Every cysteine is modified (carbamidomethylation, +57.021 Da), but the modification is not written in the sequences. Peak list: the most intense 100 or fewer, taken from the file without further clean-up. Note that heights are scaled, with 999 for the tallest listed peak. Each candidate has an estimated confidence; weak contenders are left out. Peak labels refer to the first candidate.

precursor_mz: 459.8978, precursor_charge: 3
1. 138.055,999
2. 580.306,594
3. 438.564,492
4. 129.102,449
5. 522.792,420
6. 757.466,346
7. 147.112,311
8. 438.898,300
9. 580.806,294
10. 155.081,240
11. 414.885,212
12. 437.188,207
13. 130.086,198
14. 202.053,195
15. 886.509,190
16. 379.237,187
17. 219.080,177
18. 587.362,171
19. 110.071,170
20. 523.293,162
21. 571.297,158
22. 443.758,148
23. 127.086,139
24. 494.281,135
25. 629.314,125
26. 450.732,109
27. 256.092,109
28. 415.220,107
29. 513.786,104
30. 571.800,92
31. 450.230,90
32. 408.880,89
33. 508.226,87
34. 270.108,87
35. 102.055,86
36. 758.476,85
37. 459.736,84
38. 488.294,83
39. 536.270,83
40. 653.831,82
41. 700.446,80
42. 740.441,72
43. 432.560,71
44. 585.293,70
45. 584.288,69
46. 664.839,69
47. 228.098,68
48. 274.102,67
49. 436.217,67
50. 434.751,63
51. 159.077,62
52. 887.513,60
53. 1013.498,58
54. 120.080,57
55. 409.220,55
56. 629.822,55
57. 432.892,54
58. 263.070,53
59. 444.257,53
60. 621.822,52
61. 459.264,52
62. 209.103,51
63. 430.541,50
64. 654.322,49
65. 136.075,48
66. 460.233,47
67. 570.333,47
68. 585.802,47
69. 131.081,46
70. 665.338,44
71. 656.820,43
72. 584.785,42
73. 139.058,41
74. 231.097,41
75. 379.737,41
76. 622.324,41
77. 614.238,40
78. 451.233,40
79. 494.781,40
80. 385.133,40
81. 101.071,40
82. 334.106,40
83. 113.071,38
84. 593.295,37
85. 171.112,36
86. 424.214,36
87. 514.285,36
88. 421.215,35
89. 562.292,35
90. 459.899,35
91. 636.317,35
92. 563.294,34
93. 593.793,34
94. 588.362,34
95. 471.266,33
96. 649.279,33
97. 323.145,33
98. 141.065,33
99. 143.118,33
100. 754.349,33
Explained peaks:
- y1, 147.112
- y4, 488.294
- y5, 587.362
- y6, 700.446
- y7, 757.466
- y7²⁺, 379.237
- y8, 886.509
- y8²⁺, 443.758
- y9²⁺, 494.281
- y10²⁺, 522.792
- y11²⁺, 580.306
- y12³⁺, 436.217
- b2, 219.080
- b3, 334.106
- y1-H2O, 129.102
- y1-NH3, 130.086
- y4-NH3, 471.266
- y5-NH3, 570.333
- y7-NH3, 740.441
- y8-H2O²⁺, 434.751
- y10-H2O²⁺, 513.786
- y11-H2O²⁺, 571.297
- b2-CH4SO, 155.081
- b3-CH4SO, 270.108
- b7-CH4SO, 614.238
- precursor-CH4SO³⁺, 438.564
- precursor³⁺, 459.899
- int(DGT-H2O), 256.092
- int(DGT), 274.102
- immonium Q, 101.071
- immonium E, 102.055
- y7²⁺ isotope, 379.737
- precursor-CH4SO³⁺ isotope, 438.898
- y8²⁺ isotope, 444.257
- precursor³⁺ isotope, 460.233
- y9²⁺ isotope, 494.781
- y10-H2O²⁺ isotope, 514.285
- y10²⁺ isotope, 523.293
- y11-H2O²⁺ isotope, 571.800
- y11²⁺ isotope, 580.806
- y5 isotope, 588.362
- y7 isotope, 758.476
- y8 isotope, 887.513
Candidate: AM[Oxidation]DGTEGLVRGQK (99%)
Molecular formula: C55H96N18O21S; Calculated mass: 1376.6718 Da; Explained intensity: 58%; Source protein: ATP synthase F(1) complex subunit beta, mitochondrial (ATP5F1B, P06576); Position in protein: 112-124; Residues whose order the peaks leave open: R10-Q12

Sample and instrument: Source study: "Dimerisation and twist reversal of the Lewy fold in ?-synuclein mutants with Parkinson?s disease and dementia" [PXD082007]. The sample is from Homo sapiens. Conditions of this sample: material: brain; extract: sarkosyl-insoluble fraction; method: label-free LC-MS/MS, Q Exactive Plus. The digestion used trypsin. Spectra were acquired by HCD fragmentation.